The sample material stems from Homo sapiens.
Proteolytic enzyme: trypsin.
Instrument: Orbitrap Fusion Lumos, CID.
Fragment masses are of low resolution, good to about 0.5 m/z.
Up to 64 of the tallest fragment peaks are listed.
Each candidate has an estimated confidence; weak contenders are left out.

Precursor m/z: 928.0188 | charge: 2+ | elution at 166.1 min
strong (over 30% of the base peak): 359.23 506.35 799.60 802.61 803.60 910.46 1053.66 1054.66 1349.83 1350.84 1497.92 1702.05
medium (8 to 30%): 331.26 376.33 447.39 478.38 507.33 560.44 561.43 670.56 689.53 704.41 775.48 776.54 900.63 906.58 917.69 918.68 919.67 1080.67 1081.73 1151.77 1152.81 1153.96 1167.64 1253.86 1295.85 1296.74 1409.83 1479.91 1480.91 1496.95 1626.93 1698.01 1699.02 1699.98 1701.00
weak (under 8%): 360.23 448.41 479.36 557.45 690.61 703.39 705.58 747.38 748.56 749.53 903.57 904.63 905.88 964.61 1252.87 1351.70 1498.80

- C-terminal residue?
  Lysine, written K.

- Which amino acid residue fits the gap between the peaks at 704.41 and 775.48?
  They sit 71.07 apart, and that matches alanine (A) (residue mass 71.04).

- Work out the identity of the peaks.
  331.26: a1
359.23: b1
360.23: b1 isotope
376.33: y1
447.39: y2
448.41: y2 isotope
478.38: a2
506.35: b2
507.33: b2 isotope
560.44: y3
561.43: y3 isotope
689.53: y4
704.41: b4
747.38: a5
775.48: b5
802.61: y5
900.63: y6-NH3
917.69: y6
1053.66: b7
1080.67: y7
1151.77: y8
1252.87: y9
1349.83: y10
1479.91: b11
1496.95: y11

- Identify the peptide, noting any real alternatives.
  [TMT6plex]-EFPTAYDLEIAK[TMT6plex] - 99%

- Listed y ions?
  y1, y2, y3, y4, y5, y6, y7, y8, y9, y10 and y11.

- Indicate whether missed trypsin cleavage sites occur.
  The peptide contains none.